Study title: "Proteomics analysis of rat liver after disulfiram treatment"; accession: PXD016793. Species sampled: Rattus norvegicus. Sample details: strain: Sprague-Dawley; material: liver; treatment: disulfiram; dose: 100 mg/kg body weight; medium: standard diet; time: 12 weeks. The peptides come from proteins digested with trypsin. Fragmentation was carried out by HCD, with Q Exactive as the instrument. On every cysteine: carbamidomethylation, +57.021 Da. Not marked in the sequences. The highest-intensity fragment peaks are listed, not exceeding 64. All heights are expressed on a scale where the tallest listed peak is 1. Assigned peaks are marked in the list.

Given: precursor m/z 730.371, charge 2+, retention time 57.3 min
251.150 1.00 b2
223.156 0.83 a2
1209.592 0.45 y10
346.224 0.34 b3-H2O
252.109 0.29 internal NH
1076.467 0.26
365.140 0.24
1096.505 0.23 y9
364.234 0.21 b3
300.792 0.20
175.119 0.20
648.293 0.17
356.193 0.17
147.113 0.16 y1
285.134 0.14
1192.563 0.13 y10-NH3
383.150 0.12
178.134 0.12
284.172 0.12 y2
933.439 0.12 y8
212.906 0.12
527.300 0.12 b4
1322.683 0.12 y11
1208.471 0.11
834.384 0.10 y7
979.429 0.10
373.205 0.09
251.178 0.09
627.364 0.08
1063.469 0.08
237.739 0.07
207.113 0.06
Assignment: HLLYVADSYNHK [0.99]
Mods: none | Elemental formula: C67H98N18O19 | Theoretical neutral mass: 1458.7256 Da | Share of listed intensity explained: 64% | Cleavages seen: 7 of 11 | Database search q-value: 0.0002 | From protein: NHL repeat containing 2 (Nhlrc2, A0ABK0M4I3) | Measured neutral mass: 1458.727 Da